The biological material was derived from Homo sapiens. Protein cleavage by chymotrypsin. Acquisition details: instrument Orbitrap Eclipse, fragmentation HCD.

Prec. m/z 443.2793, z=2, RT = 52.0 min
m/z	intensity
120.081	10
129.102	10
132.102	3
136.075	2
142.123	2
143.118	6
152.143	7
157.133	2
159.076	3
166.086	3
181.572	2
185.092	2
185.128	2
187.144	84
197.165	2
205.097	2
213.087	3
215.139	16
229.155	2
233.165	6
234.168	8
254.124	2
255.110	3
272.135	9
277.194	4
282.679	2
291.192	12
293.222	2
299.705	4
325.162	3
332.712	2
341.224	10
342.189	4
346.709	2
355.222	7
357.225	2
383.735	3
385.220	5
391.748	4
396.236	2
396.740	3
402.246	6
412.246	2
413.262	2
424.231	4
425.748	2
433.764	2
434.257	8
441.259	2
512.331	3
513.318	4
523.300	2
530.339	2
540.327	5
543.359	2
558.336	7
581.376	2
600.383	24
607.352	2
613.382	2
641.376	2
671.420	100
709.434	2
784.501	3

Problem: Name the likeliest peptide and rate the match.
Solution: TLAGGRVVL
Probability: 0.99

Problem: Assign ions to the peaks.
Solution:
ion	m/z
y1 +L	132.102
y5	543.359
y6 +G	600.383
y7 +A	671.420
y8 +L	784.501
b2 +TL	215.139
a2	187.144
internal LA-CO	157.133
internal LA	185.128
internal AGGR	342.189

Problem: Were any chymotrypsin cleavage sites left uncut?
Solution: 1, on the C-terminal side of L2.

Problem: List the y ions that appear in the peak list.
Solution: y1, y5, y6, y7 and y8.